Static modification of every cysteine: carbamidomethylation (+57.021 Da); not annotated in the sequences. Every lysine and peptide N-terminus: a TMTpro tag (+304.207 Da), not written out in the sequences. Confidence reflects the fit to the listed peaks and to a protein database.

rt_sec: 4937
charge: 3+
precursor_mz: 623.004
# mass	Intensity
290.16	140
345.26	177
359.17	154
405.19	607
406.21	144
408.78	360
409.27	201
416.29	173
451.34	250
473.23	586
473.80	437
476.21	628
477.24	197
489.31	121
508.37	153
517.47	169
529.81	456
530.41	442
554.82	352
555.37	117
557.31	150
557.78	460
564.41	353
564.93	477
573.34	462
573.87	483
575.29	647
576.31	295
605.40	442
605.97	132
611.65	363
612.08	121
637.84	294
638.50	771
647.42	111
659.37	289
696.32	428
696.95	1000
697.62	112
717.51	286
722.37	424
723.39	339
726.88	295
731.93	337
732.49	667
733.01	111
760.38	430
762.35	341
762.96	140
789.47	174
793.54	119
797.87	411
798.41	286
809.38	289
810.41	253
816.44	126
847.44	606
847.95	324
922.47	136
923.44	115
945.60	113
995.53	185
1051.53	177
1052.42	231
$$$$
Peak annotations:
mz,ion
290.16,y2
405.19,y3
476.21,y4
575.29,y5
722.37,y6
809.38,y7
922.47,y8
1051.53,y9
717.51,b4
816.44,b5
945.60,b6
529.81,b7 2+
573.34,b8 2+
696.32,b10 2+
731.93,b11 2+
789.47,b12 2+
847.44,b13 2+
557.31,y5-H2O
798.41,b5-H2O
637.84,b9-H2O 2+
406.21,y3 13C
477.24,y4 13C
576.31,y5 13C
Interpretation: GLNQVELSFVADDR
Reliability: confident
Alternatives: none
Mods: only the fixed ones
Calculated mass: 1865.9808 Da
Matched intensity: 37%
Backbone bonds with an ion: 10 of 13
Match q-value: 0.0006
Stretches of unproven order: G1-Q4

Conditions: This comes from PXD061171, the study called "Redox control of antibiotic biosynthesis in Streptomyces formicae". Species of origin: Streptomyces formicae. Experimental condition: material: whole-cell biomass; medium: SFM agar; time: 5 days growth. Digestion enzyme: trypsin. Spectra were recorded on Orbitrap Eclipse using CID fragmentation. MS2 resolution: low (0.5 m/z tolerance).